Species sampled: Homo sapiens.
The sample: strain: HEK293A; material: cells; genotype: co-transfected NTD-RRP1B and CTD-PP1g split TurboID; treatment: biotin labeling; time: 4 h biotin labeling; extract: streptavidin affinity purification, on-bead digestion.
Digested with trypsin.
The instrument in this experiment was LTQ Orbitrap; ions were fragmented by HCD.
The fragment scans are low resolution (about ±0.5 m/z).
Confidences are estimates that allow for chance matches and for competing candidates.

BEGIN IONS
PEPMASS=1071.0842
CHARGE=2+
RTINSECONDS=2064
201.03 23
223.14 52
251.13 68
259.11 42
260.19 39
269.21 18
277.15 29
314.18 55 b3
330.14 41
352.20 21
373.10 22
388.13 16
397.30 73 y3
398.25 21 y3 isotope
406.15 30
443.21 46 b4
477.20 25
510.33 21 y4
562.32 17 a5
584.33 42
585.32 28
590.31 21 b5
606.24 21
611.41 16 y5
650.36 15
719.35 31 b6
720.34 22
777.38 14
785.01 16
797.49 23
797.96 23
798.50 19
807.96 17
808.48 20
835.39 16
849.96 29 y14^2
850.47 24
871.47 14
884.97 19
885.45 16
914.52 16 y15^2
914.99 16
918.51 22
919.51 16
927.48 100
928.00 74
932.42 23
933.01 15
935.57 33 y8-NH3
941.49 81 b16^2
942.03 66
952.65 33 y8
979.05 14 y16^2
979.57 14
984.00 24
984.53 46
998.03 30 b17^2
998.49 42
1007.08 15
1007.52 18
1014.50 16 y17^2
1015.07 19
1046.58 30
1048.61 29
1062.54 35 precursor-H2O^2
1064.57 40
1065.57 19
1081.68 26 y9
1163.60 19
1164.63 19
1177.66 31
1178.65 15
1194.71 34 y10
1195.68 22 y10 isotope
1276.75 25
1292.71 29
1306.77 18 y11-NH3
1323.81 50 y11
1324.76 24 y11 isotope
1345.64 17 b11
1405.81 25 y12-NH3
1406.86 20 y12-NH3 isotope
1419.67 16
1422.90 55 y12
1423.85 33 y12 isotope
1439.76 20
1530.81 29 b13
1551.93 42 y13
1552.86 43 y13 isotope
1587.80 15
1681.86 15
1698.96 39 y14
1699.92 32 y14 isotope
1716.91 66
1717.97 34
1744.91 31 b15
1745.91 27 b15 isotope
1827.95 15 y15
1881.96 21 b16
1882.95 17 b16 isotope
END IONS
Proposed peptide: IAEEFEVELERGKTLHIK - confident, 99%
Modifications: none
Calculated mass: 2140.1528 Da
Error: +0.5 ppm
Explained intensity: 41%
Cleavages seen: 16 of 17
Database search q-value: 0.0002
Taxon: Homo sapiens
Neutral mass: 2140.154 Da